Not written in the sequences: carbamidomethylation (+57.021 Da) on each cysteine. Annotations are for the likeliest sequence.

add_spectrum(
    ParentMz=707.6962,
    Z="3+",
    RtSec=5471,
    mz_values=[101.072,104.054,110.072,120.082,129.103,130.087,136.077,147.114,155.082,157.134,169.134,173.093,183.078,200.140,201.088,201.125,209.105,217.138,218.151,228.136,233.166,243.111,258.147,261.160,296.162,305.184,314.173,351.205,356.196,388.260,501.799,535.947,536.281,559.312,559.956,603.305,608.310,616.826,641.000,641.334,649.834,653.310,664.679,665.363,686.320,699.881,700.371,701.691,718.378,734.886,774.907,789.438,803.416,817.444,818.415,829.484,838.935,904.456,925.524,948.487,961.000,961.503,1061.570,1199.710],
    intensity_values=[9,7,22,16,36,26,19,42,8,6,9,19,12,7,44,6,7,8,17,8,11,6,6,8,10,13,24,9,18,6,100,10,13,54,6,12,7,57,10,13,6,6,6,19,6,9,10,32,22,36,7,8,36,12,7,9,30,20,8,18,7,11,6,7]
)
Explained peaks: 147.114 -> y(1), 218.151 -> y(2), 305.184 -> y(3), 686.320 -> y(6), 649.834 -> y(12)^2+, 734.886 -> y(14)^2+, 803.416 -> y(15)^2+, 838.935 -> y(16)^2+, 904.456 -> y(17)^2+, 603.305 -> y(17)^3+, 961.000 -> y(18)^2+, 641.000 -> y(18)^3+, 664.679 -> y(19)^3+, 201.088 -> b(2), 314.173 -> b(3), 653.310 -> b(6), 718.378 -> b(14)^2+, 129.103 -> y(1)-18, 130.087 -> y(1)-17, 200.140 -> y(2)-18, 201.125 -> y(2)-17, 183.078 -> b(2)-18, 296.162 -> b(3)-18, 818.415 -> b(16)-18^2+, 173.093 -> a(2), 701.691 -> prec-18^3+, 209.105 -> int(AH), 228.136 -> int(GLG), 104.054 -> immonium M, 110.072 -> immonium H, 136.077 -> immonium Y, 641.334 -> y(18)^3+ isotope, 961.503 -> y(18)^2+ isotope
Likeliest peptide: EALMAHGLGNRVSVMSYSAK
Confidence: 99%
PTMs: none | Intensity explained: 55% | Bonds covered: 11 of 19

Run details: Origin (species): Homo sapiens. Conditions of this sample: method: Q Exactive, LC-MS/MS. Cleaved with trypsin. Method used for fragmentation: HCD.